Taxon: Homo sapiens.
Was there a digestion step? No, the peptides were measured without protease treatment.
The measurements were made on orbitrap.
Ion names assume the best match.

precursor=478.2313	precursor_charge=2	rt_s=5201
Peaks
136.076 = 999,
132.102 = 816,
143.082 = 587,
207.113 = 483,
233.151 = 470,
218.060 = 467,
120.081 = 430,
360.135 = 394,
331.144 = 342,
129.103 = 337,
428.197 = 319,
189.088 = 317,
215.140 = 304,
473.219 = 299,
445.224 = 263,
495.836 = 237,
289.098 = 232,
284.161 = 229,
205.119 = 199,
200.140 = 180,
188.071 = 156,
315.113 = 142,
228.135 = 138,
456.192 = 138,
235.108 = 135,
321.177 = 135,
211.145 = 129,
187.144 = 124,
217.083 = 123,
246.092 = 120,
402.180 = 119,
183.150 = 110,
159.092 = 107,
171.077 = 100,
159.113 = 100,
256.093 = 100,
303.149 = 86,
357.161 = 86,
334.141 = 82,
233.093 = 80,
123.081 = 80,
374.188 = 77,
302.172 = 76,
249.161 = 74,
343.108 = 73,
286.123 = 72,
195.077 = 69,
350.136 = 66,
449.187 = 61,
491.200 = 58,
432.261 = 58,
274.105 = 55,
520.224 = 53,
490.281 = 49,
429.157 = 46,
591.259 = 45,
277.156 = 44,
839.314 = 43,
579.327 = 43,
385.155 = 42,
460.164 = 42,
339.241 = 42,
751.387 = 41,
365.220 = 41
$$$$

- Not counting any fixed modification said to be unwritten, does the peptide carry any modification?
  No, none to report.

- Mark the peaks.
  y1 +L (132.102), y2 +T (233.151), b2 +AA (143.082), b3 +C (246.092), b4 +N (360.135), b5 +I (473.219), y2-18 (215.140), y3-18 (302.172), b4-17 (343.108), b5-17 (456.192), a5 (445.224), internal ACN (289.098), internal CNI (331.144), internal ACNI (402.180), immonium Y (136.076)

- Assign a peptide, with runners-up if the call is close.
  AACNIYSTL
How sure: very high

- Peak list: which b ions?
  b2, b3, b4 and b5.

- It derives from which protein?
  Adenosylhomocysteinase 3 (AHCYL2, Q96HN2), residues 256 to 264.

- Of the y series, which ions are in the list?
  y1 and y2.

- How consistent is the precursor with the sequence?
  m/z (calc) = 478.2313; error = 0.0 ppm.